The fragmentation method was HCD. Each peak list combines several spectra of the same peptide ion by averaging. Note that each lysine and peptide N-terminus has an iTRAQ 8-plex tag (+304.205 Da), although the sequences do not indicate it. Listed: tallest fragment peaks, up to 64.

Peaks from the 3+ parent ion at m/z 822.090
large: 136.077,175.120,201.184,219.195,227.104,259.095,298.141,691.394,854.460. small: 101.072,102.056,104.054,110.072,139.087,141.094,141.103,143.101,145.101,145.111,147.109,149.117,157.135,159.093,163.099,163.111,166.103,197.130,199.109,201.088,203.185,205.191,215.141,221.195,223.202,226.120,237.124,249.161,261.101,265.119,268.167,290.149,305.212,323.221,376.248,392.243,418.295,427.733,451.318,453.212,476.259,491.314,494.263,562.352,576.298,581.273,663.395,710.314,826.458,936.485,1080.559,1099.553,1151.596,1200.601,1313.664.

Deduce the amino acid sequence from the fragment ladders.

Precursor m/z 822.090, charge 3+, neutral mass 2463.248 Da.

y ladder from the C-terminus, baseline water + proton = 19.018:
y1 175.120: +156.102 = R
y2 290.149: +115.029 = D
y3 453.212: +163.063 = Y
y4 581.273: +128.061 = Q
y5 710.314: +129.041 = E
y7 936.485: +226.171 = maybe L/I + L/I
y8 1099.553: +163.068 = Y
y9 1200.601: +101.048 = T
Gap between the last y ion and the whole peptide (MH+): 1263.65 = an unresolved gap

With a proton (1.007) as the starting point, the b ladder from the N-terminus reads:
b1 392.243: +391.236 = S with the terminal +304.21
b2 491.314: +99.071 = V
b3 562.352: +71.038 = A
b4 691.394: +129.042 = E
b5 854.460: +163.066 = Y
b7 1080.559: +226.099 = a gap (could be E + P, in either order)
b8 1151.596: +71.037 = A

Between the cleavages of b 1151.596 and y 1200.601, by the precursor mass: 113.07 = L/I

Partial sequence: SVAEY{226.099}ALTY{226.171}EQYDR. Leu and Ile weigh the same, so both are written L.

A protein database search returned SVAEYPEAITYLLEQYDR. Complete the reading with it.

Gap 226.099 -> PE (226.095)
Gap 226.171 -> LL (226.168)
Its calculated mass is 2463.248 Da, and the precursor gives 2463.248.

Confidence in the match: 0.99
Ion assignments:
101.07,Q immonium
102.06,E immonium
136.08,Y immonium
175.12,y1+
197.13,IT-H2O internal
199.11,PE-CO internal
201.09,AE internal
215.14,IT internal
227.10,PE internal
237.12,TY-CO internal
265.12,TY internal
290.15,y2+
298.14,PEA internal
305.21,cleaved tag
392.24,b1+
453.21,y3+
491.31,b2+
562.35,b3+
581.27,y4+
663.40,a4+
691.39,b4+
710.31,y5+
826.46,a5+
854.46,b5+
936.49,y7+
1080.56,b7+
1099.55,y8+
1151.60,b8+
1200.60,y9+
1313.66,y10+